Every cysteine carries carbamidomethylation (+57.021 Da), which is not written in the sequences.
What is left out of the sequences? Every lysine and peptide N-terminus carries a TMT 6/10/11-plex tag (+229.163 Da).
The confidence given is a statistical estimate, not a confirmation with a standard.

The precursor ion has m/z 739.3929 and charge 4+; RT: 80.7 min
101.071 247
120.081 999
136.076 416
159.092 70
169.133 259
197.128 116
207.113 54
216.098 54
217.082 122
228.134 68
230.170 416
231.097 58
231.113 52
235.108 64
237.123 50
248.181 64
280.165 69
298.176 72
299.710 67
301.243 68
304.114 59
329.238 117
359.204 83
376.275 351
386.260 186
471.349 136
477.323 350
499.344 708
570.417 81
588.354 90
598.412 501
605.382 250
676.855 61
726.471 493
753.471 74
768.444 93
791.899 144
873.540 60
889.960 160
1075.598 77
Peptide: VGLVQFSDTPVTEFSLNTYQTK with a sodium ion in place of a proton (+21.982 Da) (unlocalised)
Match confidence: probable
Taxon: Homo sapiens
Ions assigned: 101.071 = Q immonium, 120.081 = F immonium, 136.076 = Y immonium, 169.133 = internal PV-28, 197.128 = internal PV, 207.113 = internal FS-28, 216.098 = internal NT, 217.082 = internal DT, 228.134 = internal VQ, 230.170 = whole tag, 235.108 = internal FS, 280.165 = internal TPV-18, 298.176 = internal TPV, 301.243 = a1, 304.114 = internal SDT, 329.238 = b1, 376.275 = y1, 386.260 = b2, 471.349 = a3, 477.323 = y2, 499.344 = b3, 570.417 = a4, 588.354 = y3-17, 598.412 = b4, 605.382 = y3, 726.471 = b5, 768.444 = y4, 791.899 = y11^2+, 873.540 = b6, 889.960 = y13^2+, 1075.598 = b8

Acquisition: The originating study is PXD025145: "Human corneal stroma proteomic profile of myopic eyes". Sample species: Homo sapiens. Cleaved with trypsin. Instrument: Q Exactive, HCD.